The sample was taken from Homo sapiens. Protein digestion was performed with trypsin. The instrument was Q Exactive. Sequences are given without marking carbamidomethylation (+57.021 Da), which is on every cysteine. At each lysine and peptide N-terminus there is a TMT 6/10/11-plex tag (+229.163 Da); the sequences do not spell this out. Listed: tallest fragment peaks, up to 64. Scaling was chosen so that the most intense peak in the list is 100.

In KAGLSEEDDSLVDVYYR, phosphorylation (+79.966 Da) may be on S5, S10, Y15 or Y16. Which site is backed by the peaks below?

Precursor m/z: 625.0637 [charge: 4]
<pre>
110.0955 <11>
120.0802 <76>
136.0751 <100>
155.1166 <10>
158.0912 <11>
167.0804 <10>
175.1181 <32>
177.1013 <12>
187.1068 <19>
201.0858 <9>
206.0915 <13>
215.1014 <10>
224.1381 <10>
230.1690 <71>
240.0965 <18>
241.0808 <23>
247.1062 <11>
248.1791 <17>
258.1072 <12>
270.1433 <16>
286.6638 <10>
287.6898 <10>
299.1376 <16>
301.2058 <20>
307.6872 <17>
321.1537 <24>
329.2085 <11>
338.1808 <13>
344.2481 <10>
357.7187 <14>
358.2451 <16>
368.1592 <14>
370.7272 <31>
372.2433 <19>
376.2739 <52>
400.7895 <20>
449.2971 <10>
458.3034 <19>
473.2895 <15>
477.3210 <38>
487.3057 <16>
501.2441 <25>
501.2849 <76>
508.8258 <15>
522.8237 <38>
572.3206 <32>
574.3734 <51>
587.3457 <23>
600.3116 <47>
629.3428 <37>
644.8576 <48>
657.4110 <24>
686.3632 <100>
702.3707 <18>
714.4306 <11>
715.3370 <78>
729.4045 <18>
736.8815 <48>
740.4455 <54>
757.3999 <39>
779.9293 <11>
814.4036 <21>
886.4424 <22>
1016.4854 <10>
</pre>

Looking at b6++ at 522.8237, b7++ at 587.3457 and b8++ at 644.8576, the match is with S10, not with S5. The site that agrees with y3+ at 501.2441, y4+ at 600.3116 and y5+ at 715.3370 is S10 and not Y15. With the modification on S10 there is a fit to y3+ at 501.2441, y4+ at 600.3116 and y5+ at 715.3370; with it on Y16 there is not. KAGLSEEDDS[Phospho]LVDVYYR, with S10 as the site.

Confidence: 99%
What each peak is: 136.08: immonium Y, 158.09: y1-NH3+, 175.12: y1+, 230.17: whole tag, 321.15: y2-NH3+, 338.18: y2+, 358.25: b3++, 449.30: b5-H2O++, 458.30: b5++, 501.24: y3+, 522.82: b6++, 587.35: b7++, 600.31: y4+, 644.86: b8++, 702.37: b9++, 715.34: y5+, 736.88: b10-H3PO4++, 814.40: y6+